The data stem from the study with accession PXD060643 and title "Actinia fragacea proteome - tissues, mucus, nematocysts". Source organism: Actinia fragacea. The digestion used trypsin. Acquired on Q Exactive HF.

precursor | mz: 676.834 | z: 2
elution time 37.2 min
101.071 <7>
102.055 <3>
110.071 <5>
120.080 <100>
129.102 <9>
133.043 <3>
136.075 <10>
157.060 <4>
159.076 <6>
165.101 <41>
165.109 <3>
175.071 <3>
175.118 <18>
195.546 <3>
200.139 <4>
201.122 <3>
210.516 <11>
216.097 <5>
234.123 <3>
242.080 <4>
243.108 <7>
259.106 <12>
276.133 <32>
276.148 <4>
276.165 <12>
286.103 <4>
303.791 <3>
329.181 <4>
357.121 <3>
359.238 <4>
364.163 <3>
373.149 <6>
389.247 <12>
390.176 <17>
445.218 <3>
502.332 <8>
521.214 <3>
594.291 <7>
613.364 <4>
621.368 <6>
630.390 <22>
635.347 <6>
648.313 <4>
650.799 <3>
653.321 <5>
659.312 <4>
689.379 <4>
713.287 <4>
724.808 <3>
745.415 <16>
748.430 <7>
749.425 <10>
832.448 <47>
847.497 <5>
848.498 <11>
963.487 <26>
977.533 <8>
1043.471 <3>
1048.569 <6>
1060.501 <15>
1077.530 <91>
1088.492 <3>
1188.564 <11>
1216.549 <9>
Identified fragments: 175.118: y1 | 276.165: y2 | 389.247: y3 | 502.332: y4 | 630.390: y5 | 745.415: y6 | 832.448: y7 | 963.487: y8 | 1077.530: y9 | 276.133: b2 | 390.176: b3 | 521.214: b4 | 613.364: y5-NH3 | 1060.501: y9-NH3 | 1188.564: y10-NH3 | 594.291: y10-H2O^2+ | 259.106: b2-NH3 | 373.149: b3-NH3 | 243.108: int(QN) | 101.071: immonium Q | 120.080: immonium F
Candidate: FQNMSDQIITR (confidence 99%)
Chemical formula: C57H93N17O19S
Bonds covered: 9 of 10
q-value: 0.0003